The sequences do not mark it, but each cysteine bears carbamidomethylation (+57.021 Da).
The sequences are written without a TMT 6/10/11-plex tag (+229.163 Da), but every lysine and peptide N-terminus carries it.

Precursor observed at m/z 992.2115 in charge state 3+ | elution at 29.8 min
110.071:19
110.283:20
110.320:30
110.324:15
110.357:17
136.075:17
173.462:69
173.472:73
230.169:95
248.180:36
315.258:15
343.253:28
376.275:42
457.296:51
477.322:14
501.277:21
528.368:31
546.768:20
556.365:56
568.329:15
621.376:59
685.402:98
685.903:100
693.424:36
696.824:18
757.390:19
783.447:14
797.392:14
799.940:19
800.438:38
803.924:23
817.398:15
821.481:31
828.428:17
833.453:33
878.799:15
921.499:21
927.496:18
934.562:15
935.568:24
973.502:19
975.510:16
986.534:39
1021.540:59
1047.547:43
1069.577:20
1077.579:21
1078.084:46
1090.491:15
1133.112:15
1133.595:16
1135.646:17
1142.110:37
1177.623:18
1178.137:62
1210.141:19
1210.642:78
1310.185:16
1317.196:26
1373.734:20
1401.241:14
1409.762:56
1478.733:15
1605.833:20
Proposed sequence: LNVHQIAELENDIGLPRPDSSAK
Match confidence: 99%
Mods: only the fixed ones; Mass error: -5.5 ppm; Backbone bonds with an ion: 11 of 22; Source protein: Alanine--tRNA ligase (ALA1, G0SF58); Location: 615-637; Precursor neutral mass: 2973.613 Da; Residues the ladder does not order: A7-E10, N11-D12, I13-R17, P18-D19, S20-A22
Labelled peaks:
ion	m/z
y_1	376.28
y_4	621.38
y_6	833.45
y_11^2+	685.40
y_13^2+	799.94
y_18^2+	1077.58
y_20^2+	1210.14
b_1	343.25
b_2	457.30
b_3	556.37
b_4	693.42
b_5	821.48
b_6	934.56
b_12	1605.83
b_19^2+	1177.62
y_8-17	1069.58
a_1	315.26
a_3	528.37
precursor-17^3+	986.53
imm H	110.07
intact tag	230.17
y_11^2+ isotope	685.90
y_18^2+ isotope	1078.08

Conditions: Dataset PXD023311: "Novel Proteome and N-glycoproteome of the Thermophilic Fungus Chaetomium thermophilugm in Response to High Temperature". The material is from Thermochaetoides thermophila. Recorded for this sample: strain: CGMCC 3.17990; material: mycelium; medium: CCM medium; time: 3 days growth; temperature: 30, 50 and 55 °C mixed in one TMT set; fraction: 3. For digestion, trypsin was used. Spectra were acquired by HCD fragmentation; the instrument was Q Exactive Plus.